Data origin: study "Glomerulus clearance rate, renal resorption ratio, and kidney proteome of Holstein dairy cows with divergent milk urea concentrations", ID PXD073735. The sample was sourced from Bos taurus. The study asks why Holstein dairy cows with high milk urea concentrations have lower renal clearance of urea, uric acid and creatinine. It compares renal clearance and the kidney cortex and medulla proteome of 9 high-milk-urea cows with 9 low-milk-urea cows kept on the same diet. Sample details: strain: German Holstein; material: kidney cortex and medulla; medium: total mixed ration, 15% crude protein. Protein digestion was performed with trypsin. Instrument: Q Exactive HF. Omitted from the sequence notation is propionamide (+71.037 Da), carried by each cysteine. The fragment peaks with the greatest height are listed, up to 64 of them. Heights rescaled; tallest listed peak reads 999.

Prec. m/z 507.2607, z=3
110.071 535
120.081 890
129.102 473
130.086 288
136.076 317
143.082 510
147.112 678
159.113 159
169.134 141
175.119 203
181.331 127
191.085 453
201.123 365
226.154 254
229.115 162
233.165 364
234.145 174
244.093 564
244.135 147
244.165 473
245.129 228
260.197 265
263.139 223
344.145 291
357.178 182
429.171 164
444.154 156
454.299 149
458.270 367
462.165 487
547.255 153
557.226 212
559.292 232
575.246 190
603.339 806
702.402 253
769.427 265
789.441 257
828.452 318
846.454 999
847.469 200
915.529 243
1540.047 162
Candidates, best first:
  SMQDLVGSVDDLLK (very strong, 99%)
Error: +0.2 ppm
Share of listed intensity explained: 44%
Backbone bonds with an ion: 8 of 13
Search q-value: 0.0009
Stretches of unproven order: S1-D4, D10-L12
Ions assigned:
129.102 → y1-H2O
130.086 → y1-NH3
147.112 → y1
191.085 → a2
260.197 → y2
344.145 → internal-DDL
357.178 → internal-QDL
444.154 → b4-H2O
462.165 → b4
547.255 → a5
575.246 → b5
603.339 → y5
702.402 → y6
789.441 → y7
828.452 → y8-H2O
846.454 → y8